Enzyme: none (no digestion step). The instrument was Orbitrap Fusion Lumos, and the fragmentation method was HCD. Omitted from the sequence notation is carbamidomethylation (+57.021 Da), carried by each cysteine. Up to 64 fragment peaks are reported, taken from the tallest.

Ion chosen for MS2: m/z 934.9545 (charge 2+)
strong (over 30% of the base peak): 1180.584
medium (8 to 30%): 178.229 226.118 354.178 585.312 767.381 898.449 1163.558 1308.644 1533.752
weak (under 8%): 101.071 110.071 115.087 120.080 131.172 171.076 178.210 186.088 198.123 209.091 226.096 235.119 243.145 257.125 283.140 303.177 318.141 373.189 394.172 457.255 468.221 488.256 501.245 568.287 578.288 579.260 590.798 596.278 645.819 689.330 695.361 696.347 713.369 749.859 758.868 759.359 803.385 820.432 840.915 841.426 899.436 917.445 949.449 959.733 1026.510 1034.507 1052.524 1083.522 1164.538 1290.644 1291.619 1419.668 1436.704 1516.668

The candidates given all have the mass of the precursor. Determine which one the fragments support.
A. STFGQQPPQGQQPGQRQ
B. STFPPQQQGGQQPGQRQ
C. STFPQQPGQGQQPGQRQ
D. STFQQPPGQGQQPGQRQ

The answer is C, STFPQQPGQGQQPGQRQ. b and y ions with a match: 10 for A, 11 for B, 16 for C and 14 for D.

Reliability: confident
Annotated peaks:
- y_2, 303.18
- y_4, 488.26
- y_5, 585.31
- y_6, 713.37
- y_7, 841.43
- y_8, 898.45
- y_9, 1026.51
- y_10, 1083.52
- y_11, 1180.58
- y_11++, 590.80
- y_12, 1308.64
- y_13, 1436.70
- y_14, 1533.75
- y_14++, 767.38
- y_15++, 840.92
- b_6, 689.33
- y_5-NH3, 568.29
- y_6-NH3, 696.35
- y_11-NH3, 1163.56
- y_12-NH3, 1291.62
- y_13-NH3, 1419.67
- y_14-NH3++, 758.87
- b_2-H2O, 171.08
- b_3-H2O, 318.14
- int GQ, 186.09
- int PQ-CO, 198.12
- int PQ, 226.12
- int QQ, 257.13
- int QPG, 283.14
- int PQQ, 354.18
- int FPQ, 373.19
- int PGQGQ, 468.22
- int FPQQ, 501.25
- int PGQGQQ, 596.28
- imm Q, 101.07
- imm F, 120.08